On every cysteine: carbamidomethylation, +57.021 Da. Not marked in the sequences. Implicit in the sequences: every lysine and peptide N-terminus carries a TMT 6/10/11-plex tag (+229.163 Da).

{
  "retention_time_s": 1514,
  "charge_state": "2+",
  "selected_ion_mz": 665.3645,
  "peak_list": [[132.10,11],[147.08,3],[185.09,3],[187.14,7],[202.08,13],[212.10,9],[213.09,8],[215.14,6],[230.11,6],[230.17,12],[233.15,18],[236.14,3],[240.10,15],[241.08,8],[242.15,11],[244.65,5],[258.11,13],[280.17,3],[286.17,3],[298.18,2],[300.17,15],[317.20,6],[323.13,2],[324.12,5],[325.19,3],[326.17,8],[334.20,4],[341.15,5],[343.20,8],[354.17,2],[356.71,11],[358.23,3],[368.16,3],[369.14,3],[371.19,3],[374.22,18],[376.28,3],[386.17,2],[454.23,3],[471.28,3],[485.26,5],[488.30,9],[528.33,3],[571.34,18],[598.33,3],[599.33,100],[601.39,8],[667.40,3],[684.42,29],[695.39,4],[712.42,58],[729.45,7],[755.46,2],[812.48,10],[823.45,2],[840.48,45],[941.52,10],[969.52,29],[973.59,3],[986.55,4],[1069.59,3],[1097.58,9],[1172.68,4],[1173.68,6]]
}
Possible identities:
  SGPQLQEQTI - confident, 99%
PTMs: only the fixed ones
Mass error: +0.4 ppm
Matched intensity: 72%
Bonds covered: 9 of 9
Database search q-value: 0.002
Source protein: Phosphoenolpyruvate carboxykinase (ATP) (pckA, A0A1Z3W7W2)
Neutral mass: 1328.714 Da
Specificity: one end was not made by the enzyme
Residues whose order the peaks leave open: none
Peaks accounted for: b4 = 599.33, b5 = 712.42, b6 = 840.48, a5 = 684.42, b7 = 969.52, y2 = 233.15, b2 = 374.22, a4 = 571.34, int(QE-H2O) = 240.10, int(QE) = 258.11, tag ion = 230.17, y1 = 132.10, int(QL) = 242.15, a7 = 941.52, a6 = 812.48, int(QT-H2O) = 212.10, b8 = 1097.58, y3-H2O = 343.20, b1 = 317.20, int(QT) = 230.11, y2-H2O = 215.14, b5-NH3 = 695.39, b3 = 471.28, int(QEQ-H2O) = 368.16, int(LQE) = 371.19, a8 = 1069.59, int(QEQ) = 386.17, b6-NH3 = 823.45

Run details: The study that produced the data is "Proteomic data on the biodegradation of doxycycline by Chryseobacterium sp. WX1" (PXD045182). Organism(s): Chryseobacterium sp. P567. Conditions of this sample: strain: WX1; material: cells; time: 24 h; medium: doxycycline degradation medium. Protease for the digest: trypsin. For these measurements the instrument was Orbitrap Exploris 480 and fragmentation was done by HCD.